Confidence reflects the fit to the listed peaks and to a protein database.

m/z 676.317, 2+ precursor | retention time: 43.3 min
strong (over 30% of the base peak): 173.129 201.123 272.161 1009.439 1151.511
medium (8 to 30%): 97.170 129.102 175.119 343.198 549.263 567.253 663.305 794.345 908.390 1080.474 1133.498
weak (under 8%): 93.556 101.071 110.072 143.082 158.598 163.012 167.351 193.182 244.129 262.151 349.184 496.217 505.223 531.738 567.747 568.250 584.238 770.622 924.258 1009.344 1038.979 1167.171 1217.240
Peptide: TVAATNMNAESSR
How sure: 0.99
Modifications: none; Bond coverage: 10 of 12; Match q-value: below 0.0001
Explained peaks: 143.08 [internal AA] | 173.13 [a2] | 175.12 [y1] | 201.12 [b2] | 244.13 [internal AAT] | 262.15 [y2] | 272.16 [b3] | 343.20 [b4] | 349.18 [y3] | 496.22 [y9-H2O^2] | 505.22 [y9^2] | 531.74 [y10-H2O^2] | 549.26 [y5] | 567.25 [y11-H2O^2] | 567.75 [y11-NH3^2] | 568.25 [y11-NH3^2+i] | 663.31 [y6] | 794.35 [y7] | 908.39 [y8] | 1009.44 [y9] | 1080.47 [y10] | 1133.50 [y11-H2O] | 1151.51 [y11]

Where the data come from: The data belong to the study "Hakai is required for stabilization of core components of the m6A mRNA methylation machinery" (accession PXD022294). This one is from Drosophila melanogaster. Sample details: strain: S2R+; material: cells; genotype: control knockdown (lacZ dsRNA). Cleavage enzyme: trypsin. MS2 spectra: HCD, acquired on Q Exactive Plus.